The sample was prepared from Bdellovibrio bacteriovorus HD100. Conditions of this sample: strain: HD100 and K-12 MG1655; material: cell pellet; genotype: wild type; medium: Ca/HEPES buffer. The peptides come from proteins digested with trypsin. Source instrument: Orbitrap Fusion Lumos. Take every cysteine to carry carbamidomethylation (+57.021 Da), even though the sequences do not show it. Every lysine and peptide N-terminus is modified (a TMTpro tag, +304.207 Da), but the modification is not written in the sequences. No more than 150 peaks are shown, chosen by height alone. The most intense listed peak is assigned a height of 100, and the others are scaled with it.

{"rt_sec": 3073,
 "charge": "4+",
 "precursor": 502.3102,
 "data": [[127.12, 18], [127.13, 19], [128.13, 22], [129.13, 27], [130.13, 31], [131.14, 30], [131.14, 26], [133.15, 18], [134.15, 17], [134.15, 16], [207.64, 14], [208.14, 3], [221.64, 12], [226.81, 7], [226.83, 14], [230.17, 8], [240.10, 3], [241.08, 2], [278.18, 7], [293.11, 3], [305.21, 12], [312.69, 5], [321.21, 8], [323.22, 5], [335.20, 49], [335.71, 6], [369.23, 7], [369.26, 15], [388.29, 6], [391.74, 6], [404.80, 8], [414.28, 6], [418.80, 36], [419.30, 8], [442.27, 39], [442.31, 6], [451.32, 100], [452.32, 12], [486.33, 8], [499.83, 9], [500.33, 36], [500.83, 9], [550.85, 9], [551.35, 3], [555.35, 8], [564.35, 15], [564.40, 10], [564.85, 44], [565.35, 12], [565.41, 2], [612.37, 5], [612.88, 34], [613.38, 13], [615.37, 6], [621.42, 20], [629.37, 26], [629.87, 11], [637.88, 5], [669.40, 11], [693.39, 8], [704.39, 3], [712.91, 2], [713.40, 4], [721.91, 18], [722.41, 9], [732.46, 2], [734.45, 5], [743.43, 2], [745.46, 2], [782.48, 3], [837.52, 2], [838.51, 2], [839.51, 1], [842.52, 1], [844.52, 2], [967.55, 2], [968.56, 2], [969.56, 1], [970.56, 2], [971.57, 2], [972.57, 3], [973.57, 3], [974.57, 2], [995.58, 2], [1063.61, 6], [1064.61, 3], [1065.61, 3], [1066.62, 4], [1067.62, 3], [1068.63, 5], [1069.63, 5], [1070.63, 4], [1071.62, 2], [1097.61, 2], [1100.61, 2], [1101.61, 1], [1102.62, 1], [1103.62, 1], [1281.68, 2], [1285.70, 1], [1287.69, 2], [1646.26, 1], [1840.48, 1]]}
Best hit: HLNLPEDKK
How sure: near certain, 99%
Not ruled out: n/a
Modified residues: only the fixed ones; Chemical formula: C72[13C]21H155N17[15N]6O24; Error: -1.2 ppm; Backbone bonds with an ion: 8 of 8; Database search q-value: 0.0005; Protein match: Calcineurin-like phosphoesterase domain-containing protein (Bd0054, Q6MRM2); Position in protein: 148-156; Organism: Bdellovibrio bacteriovorus
Explained peaks: 127.12: reporter | 127.13: reporter | 128.13: reporter | 129.13: reporter | 130.13: reporter | 131.14: reporter | 131.14: reporter | 133.15: reporter | 134.15: reporter | 134.15: reporter | 221.64: b1++ | 278.18: b2++ | 305.21: intact tag | 335.20: b3++ | 335.71: b3++ isotope | 391.74: b4++ | 414.28: a1 | 442.27: b1 | 442.31: y2++ | 451.32: y1 | 452.32: y1 isotope | 499.83: y3++ | 555.35: b2 | 564.35: y4++ | 612.88: y5++ | 613.38: y5++ isotope | 669.40: b3 | 782.48: b4